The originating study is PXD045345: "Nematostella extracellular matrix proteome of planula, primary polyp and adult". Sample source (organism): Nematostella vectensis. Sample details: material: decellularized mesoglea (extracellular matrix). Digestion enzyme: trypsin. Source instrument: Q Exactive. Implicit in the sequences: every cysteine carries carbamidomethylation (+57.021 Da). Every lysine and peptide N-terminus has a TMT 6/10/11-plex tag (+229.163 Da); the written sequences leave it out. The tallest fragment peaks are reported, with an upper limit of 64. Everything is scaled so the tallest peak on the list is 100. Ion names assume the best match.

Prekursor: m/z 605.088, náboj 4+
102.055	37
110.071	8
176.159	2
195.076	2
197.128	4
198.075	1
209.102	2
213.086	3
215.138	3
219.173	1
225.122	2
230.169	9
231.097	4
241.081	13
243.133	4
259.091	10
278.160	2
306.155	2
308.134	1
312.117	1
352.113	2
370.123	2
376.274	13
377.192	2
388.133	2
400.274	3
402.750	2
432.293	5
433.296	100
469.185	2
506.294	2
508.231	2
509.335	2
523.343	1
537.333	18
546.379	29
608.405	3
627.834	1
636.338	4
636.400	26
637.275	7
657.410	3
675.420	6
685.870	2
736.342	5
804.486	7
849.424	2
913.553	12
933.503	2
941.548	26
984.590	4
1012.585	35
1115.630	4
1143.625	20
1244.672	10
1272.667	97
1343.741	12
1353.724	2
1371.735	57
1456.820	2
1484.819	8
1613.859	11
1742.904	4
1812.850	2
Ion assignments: 376.274: y1 +K, 433.296: y2 +G, 546.379: y3 +L, 675.420: y4 +E, 933.503: y6 +EE, 400.274: b2 +GL, 537.333: b3 +H, 636.400: b4 +V, 804.486: b6 +PA, 402.750: b6(2+), 941.548: b7 +H, 1012.585: b8 +A, 1143.625: b9 +M, 1272.667: b10 +E, 1371.735: b11 +V, 1484.819: b12 +I, 1613.859: b13 +E, 1742.904: b14 +E, 657.410: y4-18, 627.834: b10-18(2+), 1353.724: b11-18, 509.335: a3, 608.405: a4, 913.553: a7, 984.590: a8, 1115.630: a9, 1244.672: a10, 1343.741: a11, 1456.820: a12, 197.128: int VP, 209.102: int AH, 215.138: int IE-28, 225.122: int IE-18, 231.097: int EE-28, 241.081: int EE-18, 243.133: int IE, 259.091: int EE, 306.155: int PAH, 370.123: int EEE-18, 377.192: int PAHA, 388.133: int EEE, 469.185: int HAME, 508.231: int PAHAM, 637.275: int PAHAME, 102.055: immonium E, 110.071: immonium H, 230.169: intact tag
Top hit: GLHVPAHAMEVIEEELGK, probability 99%
Cleavages seen: 15 of 17
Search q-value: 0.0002
Protein: endopeptidase La (NEMVEDRAFT_v1g136650, A7SXE9)
Stretches of unproven order: G1-L2, P5-A6